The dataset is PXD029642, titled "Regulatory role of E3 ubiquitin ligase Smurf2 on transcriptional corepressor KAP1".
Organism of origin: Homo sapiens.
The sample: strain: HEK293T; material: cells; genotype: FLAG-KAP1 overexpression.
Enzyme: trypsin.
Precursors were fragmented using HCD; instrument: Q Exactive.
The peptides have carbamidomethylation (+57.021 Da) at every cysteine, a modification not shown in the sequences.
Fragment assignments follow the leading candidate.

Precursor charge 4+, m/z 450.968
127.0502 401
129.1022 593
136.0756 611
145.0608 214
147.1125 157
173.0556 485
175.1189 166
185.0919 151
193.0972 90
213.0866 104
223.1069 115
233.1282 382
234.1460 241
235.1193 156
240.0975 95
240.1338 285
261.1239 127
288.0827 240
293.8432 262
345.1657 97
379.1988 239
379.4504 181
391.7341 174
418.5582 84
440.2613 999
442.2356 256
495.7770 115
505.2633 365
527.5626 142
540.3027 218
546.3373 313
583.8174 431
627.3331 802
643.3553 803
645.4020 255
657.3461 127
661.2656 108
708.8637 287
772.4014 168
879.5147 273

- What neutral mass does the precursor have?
  1799.843 Da, from (m/z − 1.00728) × 4.

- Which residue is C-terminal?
  R = arginine.

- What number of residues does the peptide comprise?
  17 residues.

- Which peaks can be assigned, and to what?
  y8²⁺	440.2613
y12²⁺	627.3331
immonium Y	136.0756
b2	173.0556
y11²⁺	583.8174
int. PY-CO	233.1282
y14³⁺	505.2633
y5	546.3373
y13²⁺	708.8637
y8	879.5147
y8³⁺	293.8432
y6	645.4020
b3	288.0827
y14⁴⁺	379.1988
y10²⁺	540.3027
a2	145.0608
y14⁴⁺ isotope	379.4504
y7²⁺	391.7341
y1	175.1189
int. PH	235.1193
int. DP-CO	185.0919
int. PY	261.1239
y9-H2O²⁺	495.7770
int. DP	213.0866
y12³⁺	418.5582

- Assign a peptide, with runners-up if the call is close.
  1) GDDPYSSAEPHVSGVKR - high